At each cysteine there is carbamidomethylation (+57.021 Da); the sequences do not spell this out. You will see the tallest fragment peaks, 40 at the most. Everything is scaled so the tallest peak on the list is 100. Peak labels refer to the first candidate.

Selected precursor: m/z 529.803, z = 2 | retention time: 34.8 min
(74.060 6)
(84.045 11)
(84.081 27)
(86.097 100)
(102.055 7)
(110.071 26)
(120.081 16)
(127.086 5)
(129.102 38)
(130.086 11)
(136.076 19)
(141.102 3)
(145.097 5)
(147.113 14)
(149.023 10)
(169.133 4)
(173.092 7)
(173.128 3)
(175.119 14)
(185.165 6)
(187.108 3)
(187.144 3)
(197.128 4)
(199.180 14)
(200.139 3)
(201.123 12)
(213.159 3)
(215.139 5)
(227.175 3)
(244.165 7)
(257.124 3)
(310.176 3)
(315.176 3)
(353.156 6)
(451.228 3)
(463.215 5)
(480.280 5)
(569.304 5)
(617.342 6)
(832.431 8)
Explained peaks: 147.113: y1 | 480.280: y4 | 617.342: y5 | 832.431: y7 | 227.175: b2 | 129.102: y1-H2O | 130.086: y1-NH3 | 199.180: a2 | 187.144: int(LT-CO) | 197.128: int(LT-H2O) | 215.139: int(LT) | 353.156: int(TNH) | 74.060: T immonium | 84.081: K-NH3 immonium | 86.097: L/I immonium | 110.071: H immonium | 136.076: Y immonium
Call: ILTNHYGLK
Chance of being right: 0.99
Monoisotopic mass: 1057.5920 Da
Protein match: UBA domain-containing protein (A0A5K4FD85)
Residues: 97-105
Organism: Schistosoma mansoni
Residues whose order the peaks leave open: T3-N4, Y6-L8

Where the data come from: Organism of origin: Schistosoma mansoni. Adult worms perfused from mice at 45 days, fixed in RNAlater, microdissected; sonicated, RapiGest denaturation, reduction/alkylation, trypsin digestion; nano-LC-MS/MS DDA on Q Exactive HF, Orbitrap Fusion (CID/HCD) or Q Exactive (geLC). Recorded for this sample: material: male head; time: adult, 45 days after mouse infection; sex: male. The digest was prepared with trypsin.